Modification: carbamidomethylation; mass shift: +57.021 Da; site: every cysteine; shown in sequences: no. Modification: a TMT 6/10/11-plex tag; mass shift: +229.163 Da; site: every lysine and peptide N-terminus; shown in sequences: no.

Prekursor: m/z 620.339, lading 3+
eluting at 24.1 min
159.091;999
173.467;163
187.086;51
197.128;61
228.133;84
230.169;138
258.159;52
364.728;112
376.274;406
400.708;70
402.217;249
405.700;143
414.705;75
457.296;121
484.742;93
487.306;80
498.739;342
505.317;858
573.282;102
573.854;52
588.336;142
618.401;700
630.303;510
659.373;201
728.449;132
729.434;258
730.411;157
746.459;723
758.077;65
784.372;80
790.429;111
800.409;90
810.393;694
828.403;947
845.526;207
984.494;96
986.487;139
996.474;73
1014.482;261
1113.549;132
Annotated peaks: y1+ at 376.274, y2+ at 505.317, y3+ at 618.401, y4+ at 746.459, y5+ at 845.526, b2+ at 402.217, b5+ at 573.282, b6+ at 630.303, b8+ at 828.403, b9+ at 1014.482, b10+ at 1113.549, y2-H2O+ at 487.306, y4-H2O+ at 728.449, y4-NH3+ at 729.434, y4-H2O++ at 364.728, b8-H2O+ at 810.393, b9-H2O+ at 996.474, a8+ at 800.409, a9+ at 986.487, internal VQ at 228.133, immonium W at 159.091, cleaved tag at 230.169
What it could be:
1. GDGGGGPTWVQIEK - 0.99
PTMs: only the fixed ones
Elemental formula: C77[13C]8H133N19[15N]2O25
Intensity explained: 79%
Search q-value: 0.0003
From protein: Alpha-mannosidase (CTHT_0067100, G0SGP6)
Order taken from the database: G1-D2, P7-T8

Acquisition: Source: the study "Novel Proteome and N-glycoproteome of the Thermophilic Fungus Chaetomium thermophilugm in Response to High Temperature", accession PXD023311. Derived from Thermochaetoides thermophila. Recorded for this sample: strain: CGMCC 3.17990; material: mycelium; medium: CCM medium; time: 3 days growth; temperature: 30, 50 and 55 °C mixed in one TMT set; fraction: 18. Digestion enzyme: trypsin. MS instrument: Q Exactive Plus | fragmentation: HCD.